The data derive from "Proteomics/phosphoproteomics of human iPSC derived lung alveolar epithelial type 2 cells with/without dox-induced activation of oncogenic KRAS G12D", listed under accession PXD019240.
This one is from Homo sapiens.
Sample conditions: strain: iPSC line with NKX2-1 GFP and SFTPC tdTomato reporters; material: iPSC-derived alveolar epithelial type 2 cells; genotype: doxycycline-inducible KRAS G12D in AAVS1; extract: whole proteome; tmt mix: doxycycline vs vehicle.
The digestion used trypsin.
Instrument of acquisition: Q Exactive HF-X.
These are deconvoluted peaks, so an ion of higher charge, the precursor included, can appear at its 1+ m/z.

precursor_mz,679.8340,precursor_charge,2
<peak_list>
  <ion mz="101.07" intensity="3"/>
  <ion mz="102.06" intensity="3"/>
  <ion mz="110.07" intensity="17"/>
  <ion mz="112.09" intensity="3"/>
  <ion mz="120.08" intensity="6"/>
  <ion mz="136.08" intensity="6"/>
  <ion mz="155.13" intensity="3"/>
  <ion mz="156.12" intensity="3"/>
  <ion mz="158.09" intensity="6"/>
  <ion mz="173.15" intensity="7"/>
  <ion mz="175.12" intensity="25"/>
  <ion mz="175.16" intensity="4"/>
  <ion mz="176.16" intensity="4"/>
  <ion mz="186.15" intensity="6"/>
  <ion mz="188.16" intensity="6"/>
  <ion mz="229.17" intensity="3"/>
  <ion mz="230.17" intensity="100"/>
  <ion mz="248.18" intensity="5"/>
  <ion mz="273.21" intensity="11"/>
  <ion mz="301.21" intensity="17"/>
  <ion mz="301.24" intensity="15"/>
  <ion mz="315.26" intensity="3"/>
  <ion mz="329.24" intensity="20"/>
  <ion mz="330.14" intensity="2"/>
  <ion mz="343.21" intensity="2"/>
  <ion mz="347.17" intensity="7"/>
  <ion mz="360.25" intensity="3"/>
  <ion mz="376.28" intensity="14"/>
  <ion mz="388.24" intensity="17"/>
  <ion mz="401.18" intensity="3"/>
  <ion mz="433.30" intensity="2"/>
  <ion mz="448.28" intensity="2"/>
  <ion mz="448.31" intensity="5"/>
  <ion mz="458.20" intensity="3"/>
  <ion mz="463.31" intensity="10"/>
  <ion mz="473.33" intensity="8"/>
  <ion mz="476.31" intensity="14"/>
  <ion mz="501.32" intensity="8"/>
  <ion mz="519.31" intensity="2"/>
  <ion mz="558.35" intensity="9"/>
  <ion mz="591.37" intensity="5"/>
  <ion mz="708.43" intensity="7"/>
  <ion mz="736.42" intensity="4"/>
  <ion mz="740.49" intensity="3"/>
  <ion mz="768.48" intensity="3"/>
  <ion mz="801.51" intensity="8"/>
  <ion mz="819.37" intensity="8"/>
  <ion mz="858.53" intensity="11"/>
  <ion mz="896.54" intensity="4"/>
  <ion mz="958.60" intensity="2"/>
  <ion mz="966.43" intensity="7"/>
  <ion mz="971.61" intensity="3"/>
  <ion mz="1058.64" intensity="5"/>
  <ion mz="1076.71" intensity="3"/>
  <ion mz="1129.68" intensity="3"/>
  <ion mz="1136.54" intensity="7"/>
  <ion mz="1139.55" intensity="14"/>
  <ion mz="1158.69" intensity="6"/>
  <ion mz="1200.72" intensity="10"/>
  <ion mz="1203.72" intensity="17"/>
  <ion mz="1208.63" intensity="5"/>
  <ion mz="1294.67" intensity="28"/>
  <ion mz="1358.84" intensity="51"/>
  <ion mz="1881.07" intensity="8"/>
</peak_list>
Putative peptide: [TMT6plex]-VFPYM[Oxidation]EGDR
ID confidence: near certain
PTMs: a TMT 6/10/11-plex tag on the N-terminus and oxidation on M5
Formula: C58[13C]4H92N13[15N]O18S
Monoisotopic mass: 1357.6539 Da
Precursor mass error: -0.4 ppm
Bonds covered: 5 of 8
Protein's organism: Homo sapiens
Residues whose order the peaks leave open: P3-Y4, M5-E6, G7-D8
Peak identities: y1 at 175.12 | y3 at 347.17 | b1 at 329.24 | b2 at 476.31 | b4 at 736.42 | y1-NH3 at 158.09 | y3-NH3 at 330.14 | y4-H2O at 458.20 | y7-CH4SO at 819.37 | y8-CH4SO at 966.43 | a1 at 301.24 | a2 at 448.31 | a4 at 708.43 | immonium E at 102.06 | immonium R-NH3 at 112.09 | immonium F at 120.08 | immonium Y at 136.08 | cleaved tag at 230.17